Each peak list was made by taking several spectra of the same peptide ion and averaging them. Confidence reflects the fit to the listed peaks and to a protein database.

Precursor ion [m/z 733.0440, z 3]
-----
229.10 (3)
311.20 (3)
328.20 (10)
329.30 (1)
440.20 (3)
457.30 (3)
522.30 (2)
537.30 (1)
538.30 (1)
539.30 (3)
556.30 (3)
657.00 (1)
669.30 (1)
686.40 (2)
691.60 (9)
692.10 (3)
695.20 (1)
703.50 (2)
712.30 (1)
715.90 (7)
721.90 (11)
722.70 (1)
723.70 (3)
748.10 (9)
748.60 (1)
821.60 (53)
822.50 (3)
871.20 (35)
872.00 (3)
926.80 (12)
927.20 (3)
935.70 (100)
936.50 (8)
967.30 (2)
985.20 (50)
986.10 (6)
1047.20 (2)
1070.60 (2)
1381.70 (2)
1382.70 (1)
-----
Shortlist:
  NNVEVFLPVDFVTADKFDK - 99%
Mods: none
Monoisotopic mass: 2196.1103 Da
Bond coverage: 8 of 18
Annotated peaks: y4 (537.30) | y9 (1070.60) | y12 (1381.70) | y12^2 (691.60) | y13^2 (748.10) | y14^2 (821.60) | y15^2 (871.20) | y16^2 (935.70) | y17^2 (985.20) | b2 (229.10) | b3 (328.20) | b4 (457.30) | b5 (556.30) | y16-18^2 (926.80) | b3-17 (311.20) | b4-17 (440.20) | b5-17 (539.30) | y12 13C (1382.70)

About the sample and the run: Sample origin: Schizosaccharomyces pombe. The fragments were produced by CID. MS2 resolution: low (0.5 m/z tolerance).